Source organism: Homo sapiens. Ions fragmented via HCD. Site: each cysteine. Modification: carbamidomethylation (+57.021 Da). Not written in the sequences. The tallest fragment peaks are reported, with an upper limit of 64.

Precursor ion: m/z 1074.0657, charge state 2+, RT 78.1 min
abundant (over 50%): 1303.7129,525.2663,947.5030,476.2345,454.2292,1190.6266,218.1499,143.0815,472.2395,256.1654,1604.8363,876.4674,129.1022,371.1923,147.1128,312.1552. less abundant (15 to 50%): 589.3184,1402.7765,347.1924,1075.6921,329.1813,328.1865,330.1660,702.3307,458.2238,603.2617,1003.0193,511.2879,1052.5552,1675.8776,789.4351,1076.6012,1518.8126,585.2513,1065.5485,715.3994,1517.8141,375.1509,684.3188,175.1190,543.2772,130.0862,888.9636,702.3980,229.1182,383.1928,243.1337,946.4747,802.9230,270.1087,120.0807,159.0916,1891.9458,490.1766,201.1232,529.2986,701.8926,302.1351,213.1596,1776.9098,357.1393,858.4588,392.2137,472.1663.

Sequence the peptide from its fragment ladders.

Given a precursor m/z of 1074.0657 and a charge of 2+, the neutral mass equals 2146.117 Da.

From a start of water plus a proton (19.018), the y ions read from the C-terminal end:
y1 147.1128: +128.0950 = K
y2 218.1499: +71.0371 = A
y3 347.1924: +129.0425 = E
y4 476.2345: +129.0421 = E
y5 589.3184: +113.0839 = L/I
y6 702.3980: +113.0796 = L/I
y7 789.4351: +87.0371 = S
y8 876.4674: +87.0323 = S
y9 947.5030: +71.0356 = A
y11 1190.6266: +243.1236 = maybe D + K, or R + S; order not shown
y12 1303.7129: +113.0863 = L/I
y13 1402.7765: +99.0636 = V
y14 1517.8141: +115.0376 = D
y15 1604.8363: +87.0222 = S
y16 1675.8776: +71.0413 = A
y17 1776.9098: +101.0322 = T
y18 1891.9458: +115.0360 = D
What remains between the final y ion and the whole peptide (MH+)? 255.18 = maybe R + V; order not shown

The b ladder begins at 1.007 (a proton) and is read from the N-terminus:
b 143.0815: +142.0742 = maybe A + A
b 256.1654: +113.0839 = L/I
b 371.1923: +115.0269 = D
b 472.2395: +101.0472 = T
b 543.2772: +71.0377 = A

Reading, N- to C-terminus: <gap 142.0742>LDTASDVL<gap 243.1236>ASSLLEEAK (unresolved stretches are given as masses). I and L are not distinguished.

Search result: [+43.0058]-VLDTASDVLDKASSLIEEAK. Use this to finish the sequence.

[+43.0058]-V accounts for the 142.0742 gap (calc. 142.074).
DK accounts for the 243.1236 gap (calc. 243.122).
Its calculated mass is 2146.101 Da, and the precursor gives 2146.117.

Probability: 99%
Labelled peaks:
* 129.1022 = y(1)-H2O
* 130.0862 = y(1)-NH3
* 143.0815 = b(1)
* 147.1128 = y(1)
* 201.1232 = y(2)-NH3
* 213.1596 = internal VL
* 218.1499 = y(2)
* 229.1182 = internal LD
* 243.1337 = internal IE
* 256.1654 = b(2)
* 302.1351 = internal SDV
* 328.1865 = internal DVL
* 329.1813 = y(3)-H2O
* 330.1660 = y(3)-NH3
* 347.1924 = y(3)
* 371.1923 = b(3)
* 375.1509 = internal DTAS
* 454.2292 = b(4)-H2O
* 458.2238 = y(4)-H2O
* 472.2395 = b(4)
* 476.2345 = y(4)
* 525.2663 = b(5)-H2O
* 529.2986 = y(10)-H2O++
* 543.2772 = b(5)
* 589.3184 = y(5)
* 701.8926 = y(13)++
* 702.3980 = y(6)
* 789.4351 = y(7)
* 802.9230 = y(15)++
* 858.4588 = y(8)-H2O
* 876.4674 = y(8)
* 888.9636 = y(17)++
* 946.4747 = y(18)++
* 947.5030 = y(9)
* 1003.0193 = y(19)++
* 1065.5485 = p-NH3++
* 1190.6266 = y(11)
* 1303.7129 = y(12)
* 1402.7765 = y(13)
* 1517.8141 = y(14)
* 1518.8126 = y(14) isotope
* 1604.8363 = y(15)
* 1675.8776 = y(16)
* 1776.9098 = y(17)
* 1891.9458 = y(18)